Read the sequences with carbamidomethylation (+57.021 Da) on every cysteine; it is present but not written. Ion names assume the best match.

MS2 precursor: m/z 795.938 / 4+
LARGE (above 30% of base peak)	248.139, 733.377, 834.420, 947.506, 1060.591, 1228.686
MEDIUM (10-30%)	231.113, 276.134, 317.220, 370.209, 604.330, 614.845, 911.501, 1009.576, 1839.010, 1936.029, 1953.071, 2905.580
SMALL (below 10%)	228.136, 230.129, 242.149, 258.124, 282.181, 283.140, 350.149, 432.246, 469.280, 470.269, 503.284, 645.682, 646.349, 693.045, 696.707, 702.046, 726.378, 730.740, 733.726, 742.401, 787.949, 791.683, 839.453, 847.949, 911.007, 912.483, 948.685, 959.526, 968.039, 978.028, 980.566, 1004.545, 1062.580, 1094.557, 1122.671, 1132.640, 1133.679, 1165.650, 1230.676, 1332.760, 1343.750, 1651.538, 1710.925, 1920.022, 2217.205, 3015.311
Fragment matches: 317.220: y3 +LGK | 432.246: y4 +D | 503.284: y5 +A | 604.330: y6 +T | 733.377: y7 +E | 834.420: y8 +T | 947.506: y9 +I | 1060.591: y10 +I | 1228.686: y12 +PA | 614.845: y12^2 | 2905.580: y28 | 276.134: b2 +QF | 742.401: b13^2 | 1710.925: b16 +LGG | 1839.010: b17 +K | 1953.071: b18 +N | 258.124: b2-H2O | 911.007: b17-H2O^2 | 911.501: b17-NH3^2 | 1936.029: b18-NH3 | 968.039: b18-H2O^2 | 2217.205: b21-NH3 | 1165.650: b22-NH3^2 | 248.139: a2 | 791.683: p-NH3^4 | 228.136: internal LGG | 282.181: internal PAI | 283.140: internal NPA
Candidates, best first:
1) QFSSEKPRPLIAELGGKNPAIITETADLGK - fairly confident
Formula: C141H234N38O45; Calculated monoisotopic mass: 3179.7190 Da; Explained intensity: 80%; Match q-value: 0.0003; Observed mass: 3179.723 Da; Residues whose order the peaks leave open: Q1-F2, S3-E13, L14-G16, P19-A20, L28-K30

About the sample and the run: Sampled organism(s): Nitrososphaera viennensis EN76. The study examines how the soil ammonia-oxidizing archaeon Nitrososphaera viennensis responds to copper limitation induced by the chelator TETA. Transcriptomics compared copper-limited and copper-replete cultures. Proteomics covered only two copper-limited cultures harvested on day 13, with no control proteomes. Recorded for this sample: strain: EN76; material: cells; treatment: copper limitation (TETA chelator); time: 13 days; extract: TRIzol protein extract. Cleavage enzyme: trypsin. The experiment used Q Exactive Plus as its mass spectrometer. The software merged each recognised isotope cluster into one peak at charge 1.